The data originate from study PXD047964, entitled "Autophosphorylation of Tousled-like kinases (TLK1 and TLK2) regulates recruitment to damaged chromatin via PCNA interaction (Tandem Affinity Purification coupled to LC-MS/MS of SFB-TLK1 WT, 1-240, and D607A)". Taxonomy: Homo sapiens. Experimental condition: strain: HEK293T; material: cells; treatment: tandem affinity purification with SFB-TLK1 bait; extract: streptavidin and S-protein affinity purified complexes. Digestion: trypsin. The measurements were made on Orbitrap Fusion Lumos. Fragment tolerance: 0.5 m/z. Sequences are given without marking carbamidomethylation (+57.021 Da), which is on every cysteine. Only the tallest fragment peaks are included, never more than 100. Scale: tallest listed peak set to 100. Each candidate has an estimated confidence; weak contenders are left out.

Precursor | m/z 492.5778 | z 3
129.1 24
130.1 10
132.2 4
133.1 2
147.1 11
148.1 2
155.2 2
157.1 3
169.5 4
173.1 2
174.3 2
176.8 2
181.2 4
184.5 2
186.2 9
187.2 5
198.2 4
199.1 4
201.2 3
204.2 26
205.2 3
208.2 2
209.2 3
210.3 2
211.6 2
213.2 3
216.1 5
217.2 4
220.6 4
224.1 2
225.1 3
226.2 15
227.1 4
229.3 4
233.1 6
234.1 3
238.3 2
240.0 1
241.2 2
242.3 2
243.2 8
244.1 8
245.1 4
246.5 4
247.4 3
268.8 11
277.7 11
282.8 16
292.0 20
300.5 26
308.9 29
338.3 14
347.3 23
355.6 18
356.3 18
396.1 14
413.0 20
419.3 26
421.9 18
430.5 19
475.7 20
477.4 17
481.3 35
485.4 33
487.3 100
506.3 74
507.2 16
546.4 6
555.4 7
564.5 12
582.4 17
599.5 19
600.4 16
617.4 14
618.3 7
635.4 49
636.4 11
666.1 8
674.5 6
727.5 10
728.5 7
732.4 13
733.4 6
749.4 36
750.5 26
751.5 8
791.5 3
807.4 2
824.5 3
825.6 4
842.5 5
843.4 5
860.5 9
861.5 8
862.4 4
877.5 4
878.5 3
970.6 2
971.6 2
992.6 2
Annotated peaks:
a1 or y1-H2O: 129.1
y1: 147.1
y2-H2O: 186.2
y2: 204.2
b4^2 or b6^3: 243.2
b5^2: 300.5
b3-H2O: 338.3
b3: 356.3
y4: 419.3
b4: 485.4
y5: 506.3
y5 M+1: 507.2
b5-NH3: 582.4
b5: 599.5
y6-H2O: 617.4
y6: 635.4
y6 M+1: 636.4
b6: 727.5
y7-NH3: 732.4
y7-NH3 M+1: 733.4
y7: 749.4
y8: 877.5
b8: 970.6
Rank 1: RKAENQNESSQGK
Certainty: secure
Modified residues: none
Chemical formula: C57H98N22O24
Monoisotopic mass: 1474.7124 Da
Precursor mass error: -0.6 ppm
Matched intensity: 41%
Cleavages seen: 9 of 12
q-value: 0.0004
Taxon: Homo sapiens
Order taken from the database: R1-A3, S10-Q11